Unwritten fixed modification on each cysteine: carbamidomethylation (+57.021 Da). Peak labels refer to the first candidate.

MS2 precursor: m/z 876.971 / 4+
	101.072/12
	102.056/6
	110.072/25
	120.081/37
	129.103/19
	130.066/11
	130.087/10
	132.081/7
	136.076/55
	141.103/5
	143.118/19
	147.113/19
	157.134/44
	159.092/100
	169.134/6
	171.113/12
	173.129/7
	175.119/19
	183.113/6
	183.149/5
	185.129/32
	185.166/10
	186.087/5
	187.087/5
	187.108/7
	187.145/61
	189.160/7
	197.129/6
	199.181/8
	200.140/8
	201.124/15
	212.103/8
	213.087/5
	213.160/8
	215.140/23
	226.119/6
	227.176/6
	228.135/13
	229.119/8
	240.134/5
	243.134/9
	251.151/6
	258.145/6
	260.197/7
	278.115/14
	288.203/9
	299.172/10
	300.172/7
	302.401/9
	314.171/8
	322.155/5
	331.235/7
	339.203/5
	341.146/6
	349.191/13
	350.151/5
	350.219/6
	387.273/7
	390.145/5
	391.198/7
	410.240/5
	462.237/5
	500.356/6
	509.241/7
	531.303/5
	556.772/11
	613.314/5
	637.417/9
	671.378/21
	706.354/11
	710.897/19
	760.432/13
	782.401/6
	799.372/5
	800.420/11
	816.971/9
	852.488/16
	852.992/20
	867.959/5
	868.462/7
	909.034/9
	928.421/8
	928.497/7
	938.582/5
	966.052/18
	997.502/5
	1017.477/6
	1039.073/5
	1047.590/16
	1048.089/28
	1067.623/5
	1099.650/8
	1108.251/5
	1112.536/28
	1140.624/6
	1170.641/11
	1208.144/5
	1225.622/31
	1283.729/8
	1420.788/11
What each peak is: 147.113 (y1), 260.197 (y2), 331.235 (y3), 671.378 (y6), 800.420 (y7), 1170.641 (y10), 1283.729 (y11), 1420.788 (y12), 710.897 (y12(2+)), 760.432 (y13(2+)), 816.971 (y14(2+)), 852.488 (y15(2+)), 909.034 (y16(2+)), 966.052 (y17(2+)), 1047.590 (y18(2+)), 1140.624 (y19(2+)), 185.129 (b2), 314.171 (b3), 997.502 (b9), 1112.536 (b10), 556.772 (b10(2+)), 1225.622 (b11), 613.314 (b11(2+)), 706.354 (b12(2+)), 129.103 (y1-18), 130.087 (y1-17), 782.401 (y7-18), 1039.073 (y18-17(2+)), 157.134 (a2), 185.166 (int(IV-28)), 186.087 (int(NA)), 200.140 (int(NL-28)), 201.124 (int(LD-28)), 212.103 (int(PN)), 213.160 (int(IV)), 215.140 (int(LE-28)), 228.135 (int(NL)), 229.119 (int(LD)), 240.134 (int(KE-18)), 243.134 (int(LE)), 251.151 (int(HI)), 258.145 (int(KE)), 278.115 (int(YN)), 299.172 (int(NLA)), 300.172 (int(LW)), 322.155 (int(WY-28)), 341.146 (int(EPN)), 350.151 (int(WY)), 350.219 (int(IVH)), 391.198 (int(YNL)), 462.237 (int(YNLA)), 102.056 (immonium E), 110.072 (immonium H), 136.076 (immonium Y), 159.092 (immonium W), 852.992 (y15(2+) M+1), 1048.089 (y18(2+) M+1)
ID: ALELDRNNADLWYNLAIVHIELKEPNEALK [99%]
Chemical formula: C158H250N42O48
Calculated mass: 3503.8413 Da
Explained intensity: 68%
Bonds covered: 19 of 29
Protein: Protein O-mannosyl-transferase TMTC3 (TMTC3, Q6ZXV5)
Location: 589-618

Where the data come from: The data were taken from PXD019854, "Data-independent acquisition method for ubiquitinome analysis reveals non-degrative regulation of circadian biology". The sample comes from Homo sapiens. Recorded for this sample: strain: U2OS; material: cells; treatment: MG132 (proteasome inhibitor); dose: 10 µM; time: 4 h; medium: DMEM with 10% fetal bovine serum; extract: diGly (K-ε-GG) antibody enrichment; fraction: pool P2. Digestion protease: trypsin. Instrument and fragmentation method: Q Exactive, HCD.